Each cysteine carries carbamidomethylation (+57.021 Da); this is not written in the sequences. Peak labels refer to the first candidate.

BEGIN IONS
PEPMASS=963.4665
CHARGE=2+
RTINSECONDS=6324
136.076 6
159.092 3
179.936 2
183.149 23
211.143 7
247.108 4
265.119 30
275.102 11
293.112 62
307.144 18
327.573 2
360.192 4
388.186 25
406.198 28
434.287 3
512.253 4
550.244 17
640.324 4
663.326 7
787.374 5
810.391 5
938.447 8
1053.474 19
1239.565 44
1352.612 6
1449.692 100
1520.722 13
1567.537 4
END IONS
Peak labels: imm Y 136.08, imm W 159.09, int. PI-CO 183.15, int. PI 211.14, a2 265.12, b2-H2O 275.10, b2 293.11, y2 307.14, b3-H2O 388.19, b3 406.20, int. PIWD 512.25, y4 550.24, y5 663.33, int. PIWDQF 787.37, y6 810.39, y7 938.45, y8 1053.47, y9 1239.57, y11 1449.69, y12 1520.72
Leading candidate: EYLAPIWDQFLGWCK
Estimated confidence: confident
Modifications: only the fixed ones
Elemental formula: C93H128N20O23S
Calculated mass: 1924.9182 Da
Precursor mass error: +0.1 ppm
Intensity explained: 94%
Bonds covered: 10 of 14
Precursor neutral mass: 1924.918 Da
Order not fixed by the main ion series: E1-Y2, P5-I6, G12-W13, C14-K15

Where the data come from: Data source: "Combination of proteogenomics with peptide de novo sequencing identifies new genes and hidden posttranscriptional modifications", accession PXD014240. The sample was sourced from Sordaria macrospora. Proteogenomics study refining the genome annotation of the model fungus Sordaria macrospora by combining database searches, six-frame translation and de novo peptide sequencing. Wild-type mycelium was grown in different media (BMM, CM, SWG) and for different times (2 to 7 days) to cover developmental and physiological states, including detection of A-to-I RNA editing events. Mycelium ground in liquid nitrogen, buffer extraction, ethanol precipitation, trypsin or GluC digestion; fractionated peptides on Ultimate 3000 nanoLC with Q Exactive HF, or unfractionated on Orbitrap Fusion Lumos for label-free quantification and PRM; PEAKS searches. Sample details: strain: R19027 (wild type); genotype: wild type; genome: PRJNA391581; material: mycelium; time: 7 days; medium: BMM liquid medium; method: trypsin digestion, pH 8. The protease here was trypsin.